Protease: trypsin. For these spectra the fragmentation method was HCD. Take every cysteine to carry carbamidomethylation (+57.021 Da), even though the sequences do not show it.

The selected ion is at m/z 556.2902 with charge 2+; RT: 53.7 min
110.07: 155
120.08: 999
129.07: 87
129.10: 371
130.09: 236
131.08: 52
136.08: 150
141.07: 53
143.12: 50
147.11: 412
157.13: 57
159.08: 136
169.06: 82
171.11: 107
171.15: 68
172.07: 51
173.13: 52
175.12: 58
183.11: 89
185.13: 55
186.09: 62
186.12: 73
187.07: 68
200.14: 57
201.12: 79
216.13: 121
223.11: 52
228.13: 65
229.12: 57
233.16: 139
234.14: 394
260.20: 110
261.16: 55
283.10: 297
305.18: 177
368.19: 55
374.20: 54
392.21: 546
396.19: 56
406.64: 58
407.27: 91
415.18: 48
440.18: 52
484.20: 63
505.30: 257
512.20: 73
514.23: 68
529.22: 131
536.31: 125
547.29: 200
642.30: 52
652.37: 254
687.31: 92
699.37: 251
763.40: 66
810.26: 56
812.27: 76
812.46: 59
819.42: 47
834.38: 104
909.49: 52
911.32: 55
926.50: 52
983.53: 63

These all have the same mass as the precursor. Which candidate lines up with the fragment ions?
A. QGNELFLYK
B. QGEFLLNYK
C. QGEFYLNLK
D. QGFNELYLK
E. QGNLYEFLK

E = QGNLYEFLK. Match counts for b and y ions: 5 for A, 4 for B, 5 for C, 5 for D and 9 for E.

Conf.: 99%
Peak identities: 120.08 -> immonium F, 147.11 -> y1, 129.10 -> y1-H2O, 283.10 -> b3-NH3, 699.37 -> y5, 130.09 -> y1-NH3, 547.29 -> parent-H2O 2+, 136.08 -> immonium Y, 233.16 -> internal FL-CO, 536.31 -> y4, 260.20 -> y2, 834.38 -> b7-H2O, 687.31 -> b6-H2O, 407.27 -> y3, 169.06 -> b2-NH3, 228.13 -> internal NL, 983.53 -> y8, 186.09 -> b2, 812.46 -> y6, 200.14 -> internal NL-CO, 396.19 -> b4-NH3, 261.16 -> internal FL, 926.50 -> y7, 172.07 -> internal GN